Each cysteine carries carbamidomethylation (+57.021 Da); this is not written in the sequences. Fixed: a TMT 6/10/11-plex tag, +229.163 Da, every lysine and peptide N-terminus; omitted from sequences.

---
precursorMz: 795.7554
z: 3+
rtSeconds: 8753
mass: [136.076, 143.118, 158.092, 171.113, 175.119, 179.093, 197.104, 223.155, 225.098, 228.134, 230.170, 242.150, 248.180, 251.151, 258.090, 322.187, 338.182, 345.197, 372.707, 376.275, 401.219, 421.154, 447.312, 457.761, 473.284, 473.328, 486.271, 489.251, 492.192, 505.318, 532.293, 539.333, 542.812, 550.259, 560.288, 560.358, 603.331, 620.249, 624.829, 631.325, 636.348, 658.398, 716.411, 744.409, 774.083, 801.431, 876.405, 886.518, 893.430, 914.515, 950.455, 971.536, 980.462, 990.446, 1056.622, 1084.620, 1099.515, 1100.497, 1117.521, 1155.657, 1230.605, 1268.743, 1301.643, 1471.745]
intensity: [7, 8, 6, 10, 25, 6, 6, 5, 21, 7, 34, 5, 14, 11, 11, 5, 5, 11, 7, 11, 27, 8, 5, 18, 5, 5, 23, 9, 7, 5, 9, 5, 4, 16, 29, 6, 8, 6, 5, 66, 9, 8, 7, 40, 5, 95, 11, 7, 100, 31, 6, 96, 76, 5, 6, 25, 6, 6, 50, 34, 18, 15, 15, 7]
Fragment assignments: y1 +R = 175.12; y4 +AQV = 473.28; y5 +Y = 636.35; y7 +PC = 893.43; y8 +S = 980.46; y9 +H = 1117.52; y10 +L = 1230.61; y11 +A = 1301.64; y13 +GI = 1471.75; b1 +D = 345.20; b3 +SG = 489.25; b4 +A = 560.29; b5 +A = 631.33; b6 +L = 744.41; b7 +G = 801.43; b8 +L = 914.52; b9 +G = 971.54; b10 +I = 1084.62; b11 +A = 1155.66; b12 +L = 1268.74; y1-17 = 158.09; y7-17 = 876.41; y9-18 = 1099.52; y9-17 = 1100.50; y9-18(2+) = 550.26; a4 = 532.29; a5 = 603.33; a6 = 716.41; a8 = 886.52; a10 = 1056.62; internal-LG-28 = 143.12; internal-LG = 171.11; internal-HS-28 = 197.10; internal-LH-28 = 223.16; internal-HS = 225.10; internal-QV = 228.13; internal-ALG = 242.15; internal-LH = 251.15; internal-PC = 258.09; internal-ALH = 322.19; internal-LHS = 338.18; internal-PCY = 421.15; internal-PCYA = 492.19; internal-PCYAQ = 620.25; Imm-Y = 136.08; whole tag = 230.17
Possible sequences: {"DSGAALGLGIALHSPCYAQVR": 0.99}
Modifications: only the fixed ones; Calculated mass: 2384.2474 Da; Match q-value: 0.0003; Source protein: Glucose-6-phosphatase 3 (G6PC3, Q9BUM1); Position in protein: 254-274; Species: Homo sapiens; Precursor neutral mass: 2384.244 Da; Order not fixed by the main ion series: S2-G3, P15-C16, A18-V20

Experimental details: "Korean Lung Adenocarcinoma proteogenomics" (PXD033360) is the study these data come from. The biological source of the sample is Homo sapiens. Sample details: material: lung tissue; clinical group: never-smoker lung adenocarcinoma without EGFR or ALK alteration; extract: tryptic peptides, high-pH reversed-phase fraction, global proteome; fraction: 5. The protein sample was treated with trypsin for digestion. Spectra were acquired by HCD fragmentation; the instrument was Q Exactive.